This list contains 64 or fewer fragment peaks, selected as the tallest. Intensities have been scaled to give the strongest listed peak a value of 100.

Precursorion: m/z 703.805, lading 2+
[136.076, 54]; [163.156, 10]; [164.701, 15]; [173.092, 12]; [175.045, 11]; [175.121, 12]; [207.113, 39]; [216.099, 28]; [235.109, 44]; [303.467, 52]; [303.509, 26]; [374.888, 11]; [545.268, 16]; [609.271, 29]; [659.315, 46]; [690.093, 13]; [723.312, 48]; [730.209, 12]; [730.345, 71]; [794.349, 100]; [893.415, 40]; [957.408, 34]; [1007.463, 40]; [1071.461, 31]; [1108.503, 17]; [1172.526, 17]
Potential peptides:
1. YATNYANSEAM[Oxidation]R (almost certain)
Elemental formula: C58H87N17O22S
Calculated mass: 1405.5932 Da
Share of listed intensity explained: 71%
Bonds covered: 7 of 11
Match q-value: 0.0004
From protein: Trans-1,2-dihydrobenzene-1,2-diol dehydrogenase (Dmel\CG3609, Q9VQB4)
Protein positions: 276-287
Observed mass: 1405.595 Da
Fragment matches: 175.121 [y1]; 609.271 [y5]; 723.312 [y6]; 794.349 [y7]; 957.408 [y8]; 1071.461 [y9]; 235.109 [b2]; 545.268 [y5-CH4SO]; 659.315 [y6-CH4SO]; 893.415 [y8-CH4SO]; 1007.463 [y9-CH4SO]; 1108.503 [y10-CH4SO]; 207.113 [a2]; 173.092 [AT internal]; 216.099 [TN internal]; 136.076 [Imm-Y]

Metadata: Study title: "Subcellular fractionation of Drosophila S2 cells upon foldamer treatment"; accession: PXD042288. Sampled organism(s): Drosophila melanogaster. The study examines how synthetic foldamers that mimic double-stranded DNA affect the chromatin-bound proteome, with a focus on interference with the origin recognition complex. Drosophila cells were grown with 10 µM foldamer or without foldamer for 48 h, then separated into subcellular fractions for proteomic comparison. The sample: material: cultured cells; medium: Schneider's Drosophila medium; time: 48 h. The proteins were cleaved with trypsin. Instrument = Q Exactive HF; fragmentation = HCD.